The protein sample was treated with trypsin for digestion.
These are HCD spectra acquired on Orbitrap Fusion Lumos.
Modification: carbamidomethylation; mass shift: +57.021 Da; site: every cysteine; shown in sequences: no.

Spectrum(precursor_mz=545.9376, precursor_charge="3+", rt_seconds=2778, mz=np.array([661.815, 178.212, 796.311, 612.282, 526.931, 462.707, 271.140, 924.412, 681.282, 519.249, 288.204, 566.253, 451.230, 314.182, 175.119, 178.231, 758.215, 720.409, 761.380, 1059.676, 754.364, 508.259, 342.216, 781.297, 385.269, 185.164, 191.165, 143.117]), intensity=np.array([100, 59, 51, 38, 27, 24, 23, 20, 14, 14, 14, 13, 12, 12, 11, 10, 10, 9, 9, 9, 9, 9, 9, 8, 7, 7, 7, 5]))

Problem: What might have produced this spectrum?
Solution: AK(+114.04)VGELKDDDFER
Confidence: 0.99

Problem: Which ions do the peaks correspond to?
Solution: 175.119 y1; 451.230 y3; 566.253 y4; 681.282 y5; 796.311 y6; 924.412 y7; 462.707 y7++; 519.249 y8++; 612.282 y10++; 661.815 y11++; 314.182 b2; 342.216 internal-K(+114.04)V

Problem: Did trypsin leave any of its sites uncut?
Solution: Missed cleavages: 1; C-terminal to K7.

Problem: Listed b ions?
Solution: b2.

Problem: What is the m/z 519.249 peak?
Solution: The ion observed at m/z 519.249 is y8++. It represents the last 8 residues (LKDDDFER), charge 2+.